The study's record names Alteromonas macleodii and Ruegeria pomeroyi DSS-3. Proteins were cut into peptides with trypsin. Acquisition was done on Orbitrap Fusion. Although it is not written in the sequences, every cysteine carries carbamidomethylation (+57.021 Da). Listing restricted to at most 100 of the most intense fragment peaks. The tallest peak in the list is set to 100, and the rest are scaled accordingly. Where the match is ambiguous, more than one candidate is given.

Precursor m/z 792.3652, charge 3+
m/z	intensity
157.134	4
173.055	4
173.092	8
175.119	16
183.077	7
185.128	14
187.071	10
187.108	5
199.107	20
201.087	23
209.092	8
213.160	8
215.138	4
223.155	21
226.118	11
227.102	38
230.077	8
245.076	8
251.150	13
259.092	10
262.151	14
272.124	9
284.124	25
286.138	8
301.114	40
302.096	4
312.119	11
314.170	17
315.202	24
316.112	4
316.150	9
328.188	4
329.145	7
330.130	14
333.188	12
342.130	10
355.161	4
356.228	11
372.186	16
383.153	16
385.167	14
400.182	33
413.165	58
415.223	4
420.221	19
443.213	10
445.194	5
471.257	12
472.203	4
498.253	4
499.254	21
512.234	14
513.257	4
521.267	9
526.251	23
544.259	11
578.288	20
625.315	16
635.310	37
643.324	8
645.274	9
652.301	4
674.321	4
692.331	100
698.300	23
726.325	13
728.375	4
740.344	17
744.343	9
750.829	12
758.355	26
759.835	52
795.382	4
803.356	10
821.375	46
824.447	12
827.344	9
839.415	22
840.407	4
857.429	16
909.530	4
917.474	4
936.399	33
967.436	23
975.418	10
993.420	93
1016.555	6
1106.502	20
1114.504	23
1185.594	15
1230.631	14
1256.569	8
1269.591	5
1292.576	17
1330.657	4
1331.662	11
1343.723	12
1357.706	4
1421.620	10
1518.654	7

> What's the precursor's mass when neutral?
A neutral mass of 2374.074 Da follows from (m/z − 1.00728) × 3.

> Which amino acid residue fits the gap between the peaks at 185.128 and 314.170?
It works out to 129.042, which fits glutamate (E) (residue mass 129.043).

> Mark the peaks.
a2 157.134, int(GD) 173.055, int(AE-CO) 173.092, y1 175.119, int(AE-H2O) 183.077, b2 185.128, int(EG) 187.071, int(PE-CO) 199.107, int(AE) 201.087, int(PE-H2O) 209.092, int(PE) 227.102, int(DE) 245.076, int(EE) 259.092, y2 262.151, int(PEG) 284.124, int(LGD) 286.138, int(EGGG) 301.114, int(GDE) 302.096, int(AEE-H2O) 312.119, b3 314.170, int(EGE) 316.112, int(TVD) 316.150, int(AEE) 330.130, y3 333.188, int(PEGE) 413.165, y4 420.221, b4 443.213, int(ETVD) 445.194, y5 521.267, b5-H2O 526.251, b5 544.259, y6 578.288, b6-H2O 625.315, y7 635.310, b6 643.324, y8-H2O 674.321, y8 692.331, b7-H2O 740.344, y16-H2O^2 750.829, b7 758.355, y16^2 759.835, y9-H2O 803.356, y9 821.375, b8-H2O 839.415, b8 857.429, y10 936.399, y11-H2O 975.418, y11 993.420, y12 1106.502, b12 1269.591, y14 1292.576, y15 1421.620, y16 1518.654

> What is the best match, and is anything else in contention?
IAEETVDVPEGELGDEGGGTSASR [near certain]